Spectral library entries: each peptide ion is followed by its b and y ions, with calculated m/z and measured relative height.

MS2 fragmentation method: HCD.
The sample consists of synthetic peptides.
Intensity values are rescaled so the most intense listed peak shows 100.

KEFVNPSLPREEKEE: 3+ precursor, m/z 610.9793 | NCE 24
mz = 607.307; relInt = 50; id = y10++
mz = 664.328; relInt = 50; id = y11++
mz = 713.870; relInt = 50; id = b12++
mz = 777.917; relInt = 50; id = b13++
mz = 787.396; relInt = 100; id = y13++
mz = 851.918; relInt = 100; id = y14++
mz = 916.437; relInt = 25; id = y7

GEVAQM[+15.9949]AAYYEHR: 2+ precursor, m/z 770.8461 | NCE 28
mz = 175.119; relInt = 36; id = y1
mz = 187.071; relInt = 45; id = b2
mz = 286.140; relInt = 76; id = b3
mz = 312.178; relInt = 49; id = y2
mz = 357.177; relInt = 36; id = b4
mz = 441.220; relInt = 33; id = y3
mz = 485.235; relInt = 6; id = b5
mz = 528.732; relInt = 6; id = y8++
mz = 592.761; relInt = 26; id = y9++
mz = 604.284; relInt = 55; id = y4
mz = 628.280; relInt = 70; id = y10++
mz = 632.271; relInt = 10; id = b6
mz = 677.814; relInt = 44; id = y11++
mz = 703.308; relInt = 11; id = b7
mz = 742.335; relInt = 4; id = y12++
mz = 767.347; relInt = 76; id = y5
mz = 774.345; relInt = 10; id = b8
mz = 838.384; relInt = 80; id = y6
mz = 909.421; relInt = 100; id = y7
mz = 937.408; relInt = 4; id = b9
mz = 1056.457; relInt = 72; id = y8
mz = 1184.515; relInt = 44; id = y9
mz = 1255.552; relInt = 33; id = y10
mz = 1366.573; relInt = 4; id = b12

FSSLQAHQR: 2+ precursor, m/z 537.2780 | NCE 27
mz = 175.119; relInt = 17; id = y1
mz = 235.108; relInt = 31; id = b2
mz = 303.178; relInt = 31; id = y2
mz = 320.170; relInt = 7; id = y5++
mz = 322.140; relInt = 16; id = b3
mz = 376.712; relInt = 22; id = y6++
mz = 420.228; relInt = 95; id = y7++
mz = 435.224; relInt = 6; id = b4
mz = 440.236; relInt = 45; id = y3
mz = 463.744; relInt = 83; id = y8++
mz = 511.274; relInt = 80; id = y4
mz = 563.282; relInt = 8; id = b5
mz = 634.320; relInt = 5; id = b6
mz = 639.332; relInt = 100; id = y5
mz = 752.416; relInt = 31; id = y6
mz = 771.378; relInt = 14; id = b7
mz = 839.448; relInt = 73; id = y7
mz = 899.437; relInt = 8; id = b8
mz = 926.480; relInt = 27; id = y8